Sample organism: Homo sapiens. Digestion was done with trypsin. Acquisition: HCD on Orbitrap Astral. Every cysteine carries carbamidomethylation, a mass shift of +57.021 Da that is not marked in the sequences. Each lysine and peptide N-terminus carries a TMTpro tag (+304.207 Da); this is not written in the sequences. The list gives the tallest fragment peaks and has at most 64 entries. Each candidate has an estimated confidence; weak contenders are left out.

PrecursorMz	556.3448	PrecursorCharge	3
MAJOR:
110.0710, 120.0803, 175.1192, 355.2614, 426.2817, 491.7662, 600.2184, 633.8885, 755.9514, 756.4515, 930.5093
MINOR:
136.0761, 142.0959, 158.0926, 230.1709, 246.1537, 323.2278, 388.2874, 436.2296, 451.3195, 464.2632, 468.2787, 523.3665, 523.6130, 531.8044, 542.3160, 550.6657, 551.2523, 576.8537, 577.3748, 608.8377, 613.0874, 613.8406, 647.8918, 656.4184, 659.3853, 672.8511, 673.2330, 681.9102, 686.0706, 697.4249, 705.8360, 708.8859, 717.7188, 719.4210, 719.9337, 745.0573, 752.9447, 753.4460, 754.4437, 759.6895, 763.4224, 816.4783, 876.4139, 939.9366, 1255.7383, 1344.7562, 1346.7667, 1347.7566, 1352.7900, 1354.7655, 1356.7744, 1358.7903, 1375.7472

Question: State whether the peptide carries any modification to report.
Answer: Modifications to report: none.

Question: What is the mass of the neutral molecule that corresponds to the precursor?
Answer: That works out to 1666.013 Da: (m/z − 1.00728) × 3.

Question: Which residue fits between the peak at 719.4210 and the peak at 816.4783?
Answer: The spacing comes out at 97.0573. That corresponds to proline (P), residue mass 97.0528.

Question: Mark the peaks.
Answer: 175.1192 [y(1)]; 719.4210 [y(7)]; 816.4783 [y(8)]; 930.5093 [y(9)]; 426.2817 [b(2)²⁺]; 576.8537 [b(5)²⁺]; 647.8918 [b(7)²⁺]; 697.4249 [b(8)²⁺]; 158.0926 [y(1)-NH3]; 550.6657 [prec-NH3³⁺]; 120.0803 [immonium F]

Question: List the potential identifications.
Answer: KNPGFAAVVR (high)

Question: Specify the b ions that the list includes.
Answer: b2, b5, b7 and b8.